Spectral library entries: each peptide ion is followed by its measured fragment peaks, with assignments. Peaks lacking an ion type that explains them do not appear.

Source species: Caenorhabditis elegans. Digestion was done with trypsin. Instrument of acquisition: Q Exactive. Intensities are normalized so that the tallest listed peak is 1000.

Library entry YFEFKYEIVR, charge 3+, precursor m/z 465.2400
<pre>
> 120.081/855 [immonium F]
> 136.076/1000 [immonium Y]
> 175.119/194 [y1]
> 283.144/273 [a2]
> 387.270/111 [y3]
> 477.771/40 [y7^2+]
> 516.316/388 [y4]
> 533.293/168 [y8-18^2+]
> 615.830/100 [y9^2+]
> 679.378/410 [y5]
> 807.463/89 [y6]
> 954.531/39 [y7]
</pre>
Confidence: 0.90